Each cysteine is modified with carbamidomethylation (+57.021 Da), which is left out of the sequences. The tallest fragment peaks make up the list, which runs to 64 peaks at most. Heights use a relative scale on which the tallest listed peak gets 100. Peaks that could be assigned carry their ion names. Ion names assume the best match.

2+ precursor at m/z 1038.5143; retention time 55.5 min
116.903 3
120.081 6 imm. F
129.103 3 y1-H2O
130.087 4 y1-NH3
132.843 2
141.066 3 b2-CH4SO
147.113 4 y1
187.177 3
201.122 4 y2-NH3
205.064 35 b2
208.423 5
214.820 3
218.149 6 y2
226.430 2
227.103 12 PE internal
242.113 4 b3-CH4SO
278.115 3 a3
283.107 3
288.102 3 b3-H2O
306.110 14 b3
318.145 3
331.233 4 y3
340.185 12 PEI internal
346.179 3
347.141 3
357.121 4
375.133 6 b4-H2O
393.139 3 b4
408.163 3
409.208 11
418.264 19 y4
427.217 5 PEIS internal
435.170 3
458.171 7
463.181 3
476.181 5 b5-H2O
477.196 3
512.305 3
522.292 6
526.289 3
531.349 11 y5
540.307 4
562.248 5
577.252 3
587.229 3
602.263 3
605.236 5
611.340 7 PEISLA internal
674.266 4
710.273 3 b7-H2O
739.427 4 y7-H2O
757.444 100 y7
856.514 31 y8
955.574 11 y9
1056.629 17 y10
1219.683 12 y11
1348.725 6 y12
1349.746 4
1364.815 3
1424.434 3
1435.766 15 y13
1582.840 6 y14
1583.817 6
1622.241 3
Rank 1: M[+15.9949]GTSTFSEYTVVPEISLAK (confidence 0.99)
PTMs: oxidation on M1
Calculated monoisotopic mass: 2075.0133 Da
Share of listed intensity explained: 76%
Bond coverage: 16 of 18
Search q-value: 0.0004
Precursor neutral mass: 2075.014 Da

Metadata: enzyme=trypsin. Mass spectrometer: Q Exactive. Fragmentation method: HCD.